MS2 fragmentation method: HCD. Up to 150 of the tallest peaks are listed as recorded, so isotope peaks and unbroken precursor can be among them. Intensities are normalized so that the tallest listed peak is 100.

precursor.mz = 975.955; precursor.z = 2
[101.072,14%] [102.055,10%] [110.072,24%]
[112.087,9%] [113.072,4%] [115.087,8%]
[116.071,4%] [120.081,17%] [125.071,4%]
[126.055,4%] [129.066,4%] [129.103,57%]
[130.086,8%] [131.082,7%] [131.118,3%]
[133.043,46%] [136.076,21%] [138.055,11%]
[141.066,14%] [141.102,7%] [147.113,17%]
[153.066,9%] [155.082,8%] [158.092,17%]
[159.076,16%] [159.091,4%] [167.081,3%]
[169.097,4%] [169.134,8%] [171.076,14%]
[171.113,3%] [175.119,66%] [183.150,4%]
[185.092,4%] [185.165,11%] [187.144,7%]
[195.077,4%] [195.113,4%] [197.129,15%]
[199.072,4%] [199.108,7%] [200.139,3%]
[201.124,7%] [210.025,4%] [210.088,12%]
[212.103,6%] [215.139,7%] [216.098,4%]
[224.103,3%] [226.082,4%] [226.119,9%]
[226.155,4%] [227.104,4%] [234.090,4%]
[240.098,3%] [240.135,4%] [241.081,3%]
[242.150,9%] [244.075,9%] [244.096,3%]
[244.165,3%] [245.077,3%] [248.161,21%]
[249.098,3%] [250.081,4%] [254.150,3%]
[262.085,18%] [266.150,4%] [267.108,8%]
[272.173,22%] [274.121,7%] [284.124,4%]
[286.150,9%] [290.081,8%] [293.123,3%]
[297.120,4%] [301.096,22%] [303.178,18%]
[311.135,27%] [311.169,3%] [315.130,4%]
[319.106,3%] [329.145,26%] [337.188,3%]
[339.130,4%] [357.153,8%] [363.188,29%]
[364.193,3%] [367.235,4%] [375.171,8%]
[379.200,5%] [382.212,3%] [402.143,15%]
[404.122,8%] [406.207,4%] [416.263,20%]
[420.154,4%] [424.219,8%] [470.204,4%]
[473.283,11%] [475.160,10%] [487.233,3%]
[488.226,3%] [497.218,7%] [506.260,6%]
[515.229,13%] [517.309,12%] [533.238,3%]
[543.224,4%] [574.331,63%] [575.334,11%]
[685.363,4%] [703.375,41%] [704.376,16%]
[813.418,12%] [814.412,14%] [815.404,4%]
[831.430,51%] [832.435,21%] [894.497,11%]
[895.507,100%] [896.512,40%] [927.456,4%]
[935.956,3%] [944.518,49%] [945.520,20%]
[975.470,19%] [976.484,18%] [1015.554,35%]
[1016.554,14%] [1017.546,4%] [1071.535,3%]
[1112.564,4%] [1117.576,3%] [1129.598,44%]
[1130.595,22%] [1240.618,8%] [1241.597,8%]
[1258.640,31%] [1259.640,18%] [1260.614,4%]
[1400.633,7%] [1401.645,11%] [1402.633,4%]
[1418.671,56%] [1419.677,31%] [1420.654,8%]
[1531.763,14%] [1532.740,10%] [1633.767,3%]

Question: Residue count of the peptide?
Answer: Peptide length = 17 residues.

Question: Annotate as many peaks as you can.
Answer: y(1) +R at 175.119 | y(2) +Q at 303.178 | y(3) +L at 416.263 | y(4) +T at 517.309 | y(5) +G at 574.331 | y(6) +E at 703.375 | y(7) +Q at 831.430 | y(8) +L at 944.518 | y(9) +A at 1015.554 | y(10) +N at 1129.598 | y(11) +E at 1258.640 | y(12) +C[Carbamidomethyl] at 1418.671 | y(13) +L at 1531.763 | b(2) +GT at 159.076 | b(3) +C[Carbamidomethyl] at 319.106 | b(4) +T at 420.154 | b(5) +L at 533.238 | y(1)-17 at 158.092 | y(2)-17 at 286.150 | y(6)-18 at 685.363 | y(7)-18 at 813.418 | y(7)-17 at 814.412 | y(10)-17 at 1112.564 | y(11)-18 at 1240.618 | y(12)-17 at 1401.645 | b(2)-18 at 141.066 | b(3)-18 at 301.096 | b(4)-18 at 402.143 | b(5)-18 at 515.229 | a(2) at 131.082 | int(TL-28) at 187.144 | int(TL-18) at 197.129 | int(TL) at 215.139 | int(EN-28) at 216.098 | int(EN-18) at 226.082 | int(TC[Carbamidomethyl]-28) at 234.090 | int(LQ) at 242.150 | int(TC[Carbamidomethyl]-18) at 244.075 | int(EN) at 244.096 | int(TC[Carbamidomethyl]) at 262.085 | int(LC[Carbamidomethyl]) at 274.121 | int(C[Carbamidomethyl]E) at 290.081 | int(ENA-18) at 297.120 | int(ENA) at 315.130 | int(C[Carbamidomethyl]TL) at 375.171 | int(C[Carbamidomethyl]EN) at 404.122 | int(C[Carbamidomethyl]ENA) at 475.160 | Imm-Q at 101.072 | Imm-E at 102.055 | Imm-R-17 at 112.087 | Imm-C(cam) at 133.043 | int(TC[Carbamidomethyl]-18) 13C at 245.077 | y(5) 13C at 575.334 | y(6) 13C at 704.376 | y(7) 13C at 832.435 | y(8) 13C at 945.520 | y(9) 13C at 1016.554 | y(10) 13C at 1130.595 | y(11) 13C at 1259.640 | y(12) 13C at 1419.677

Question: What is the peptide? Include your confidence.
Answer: GTC[Carbamidomethyl]TLC[Carbamidomethyl]ENALQEGTLQR
Chance of being right: 99%

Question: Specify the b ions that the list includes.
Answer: b2, b3, b4 and b5.

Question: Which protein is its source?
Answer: Perforin-1 (PRF1, P14222), residues 71 to 87.

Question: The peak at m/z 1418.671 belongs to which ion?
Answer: m/z 1418.671 corresponds to y(12), i.e. the last 12 residues (CENALQEGTLQR), charge 1+.